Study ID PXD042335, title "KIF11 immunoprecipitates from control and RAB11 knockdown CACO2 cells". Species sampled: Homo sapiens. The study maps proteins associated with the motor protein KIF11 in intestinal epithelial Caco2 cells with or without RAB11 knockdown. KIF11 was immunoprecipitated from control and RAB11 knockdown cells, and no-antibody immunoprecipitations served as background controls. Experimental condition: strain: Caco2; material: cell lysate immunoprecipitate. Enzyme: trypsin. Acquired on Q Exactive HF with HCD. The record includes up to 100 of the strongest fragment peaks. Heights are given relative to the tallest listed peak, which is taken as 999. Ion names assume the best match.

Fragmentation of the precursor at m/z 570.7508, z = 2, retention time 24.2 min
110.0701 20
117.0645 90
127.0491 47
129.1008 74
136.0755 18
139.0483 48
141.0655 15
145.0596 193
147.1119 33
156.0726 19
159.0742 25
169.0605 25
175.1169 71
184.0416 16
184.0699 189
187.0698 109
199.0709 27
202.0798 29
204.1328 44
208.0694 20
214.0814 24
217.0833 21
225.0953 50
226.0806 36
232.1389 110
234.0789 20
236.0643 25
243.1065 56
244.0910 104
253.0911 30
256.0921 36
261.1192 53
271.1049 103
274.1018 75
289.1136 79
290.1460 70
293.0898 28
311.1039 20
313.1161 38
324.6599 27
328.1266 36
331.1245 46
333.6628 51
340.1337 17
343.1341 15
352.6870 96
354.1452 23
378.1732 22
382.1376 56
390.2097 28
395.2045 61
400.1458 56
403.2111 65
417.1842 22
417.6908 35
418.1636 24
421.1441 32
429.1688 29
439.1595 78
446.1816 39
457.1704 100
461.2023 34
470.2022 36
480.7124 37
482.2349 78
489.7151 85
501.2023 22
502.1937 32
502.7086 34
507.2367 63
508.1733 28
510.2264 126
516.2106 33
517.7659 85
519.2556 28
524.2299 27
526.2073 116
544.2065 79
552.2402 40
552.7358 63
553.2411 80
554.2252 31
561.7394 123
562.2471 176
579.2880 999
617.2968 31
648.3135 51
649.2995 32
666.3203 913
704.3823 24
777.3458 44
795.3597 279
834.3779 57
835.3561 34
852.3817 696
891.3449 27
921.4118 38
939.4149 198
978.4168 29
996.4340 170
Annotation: 175.1169 [y1+] | 232.1389 [y2+] | 395.2045 [y3+] | 482.2349 [y4+] | 579.2880 [y5+] | 666.3203 [y6+] | 333.6628 [y6++] | 795.3597 [y7+] | 852.3817 [y8+] | 939.4149 [y9+] | 996.4340 [y10+] | 145.0596 [b2+] | 202.0798 [b3+] | 289.1136 [b4+] | 378.1732 [y3-NH3+] | 648.3135 [y6-H2O+] | 649.2995 [y6-NH3+] | 324.6599 [y6-H2O++] | 777.3458 [y7-H2O+] | 834.3779 [y8-H2O+] | 835.3561 [y8-NH3+] | 417.6908 [y8-H2O++] | 921.4118 [y9-H2O+] | 461.2023 [y9-H2O++] | 978.4168 [y10-H2O+] | 489.7151 [y10-H2O++] | 127.0491 [b2-H2O+] | 184.0699 [b3-H2O+] | 271.1049 [b4-H2O+] | 328.1266 [b5-H2O+] | 457.1704 [b6-H2O+] | 891.3449 [b10-H2O+] | 117.0645 [a2+] | 261.1192 [a4+] | 561.7394 [precursor-H2O++] | 159.0742 [int. GQ[Deamidated]-CO] | 187.0698 [int. GQ[Deamidated]] | 199.0709 [int. Q[Deamidated]S-H2O] | 217.0833 [int. Q[Deamidated]S] | 256.0921 [int. SGQ[Deamidated]-H2O] | 274.1018 [int. SGQ[Deamidated]] | 331.1245 [int. GSGQ[Deamidated]] | 136.0755 [Imm-Y]
Proposed sequence: GSGSGQ[Deamidated]SPSYGR
Match probability: 99%
Modified residues: deamidation on Q6
Monoisotopic mass: 1139.4843 Da
Intensity explained: 68%
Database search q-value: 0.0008
Source protein: Hornerin (HRNR, Q86YZ3)
Organism: Homo sapiens
Measured neutral mass: 1139.487 Da
Residues whose order the peaks leave open: G1-S2